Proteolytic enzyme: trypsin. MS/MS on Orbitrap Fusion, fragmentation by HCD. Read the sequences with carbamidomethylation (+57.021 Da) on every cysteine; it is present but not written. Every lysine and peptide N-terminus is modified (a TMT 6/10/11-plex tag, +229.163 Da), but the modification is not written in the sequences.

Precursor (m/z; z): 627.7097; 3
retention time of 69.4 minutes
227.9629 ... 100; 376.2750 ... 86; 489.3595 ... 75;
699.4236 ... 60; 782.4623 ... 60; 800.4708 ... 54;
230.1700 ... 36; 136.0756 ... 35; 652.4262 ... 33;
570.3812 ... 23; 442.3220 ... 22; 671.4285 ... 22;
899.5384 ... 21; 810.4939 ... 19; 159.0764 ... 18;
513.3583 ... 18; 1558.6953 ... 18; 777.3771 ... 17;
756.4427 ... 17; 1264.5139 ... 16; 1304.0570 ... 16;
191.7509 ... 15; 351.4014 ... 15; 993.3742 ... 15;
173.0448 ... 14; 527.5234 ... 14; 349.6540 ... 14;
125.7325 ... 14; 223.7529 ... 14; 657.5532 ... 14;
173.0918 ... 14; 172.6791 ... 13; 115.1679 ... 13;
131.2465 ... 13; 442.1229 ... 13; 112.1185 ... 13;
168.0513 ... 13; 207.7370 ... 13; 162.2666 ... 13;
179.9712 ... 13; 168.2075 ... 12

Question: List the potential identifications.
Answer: LVAGETVATGTYLK
Certainty: very high
Alternative assignments: -

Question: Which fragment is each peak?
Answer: 376.28 y(1)+, 489.36 y(2)+, 652.43 y(3)+, 810.49 y(5)+, 442.32 b(2)+, 513.36 b(3)+, 570.38 b(4)+, 699.42 b(5)+, 800.47 b(6)+, 899.54 b(7)+, 782.46 b(6)-H2O+, 671.43 a(5)+, 159.08 int. TG, 173.09 int. AT, 136.08 immonium Y, 230.17 cleaved tag

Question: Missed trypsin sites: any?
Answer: No.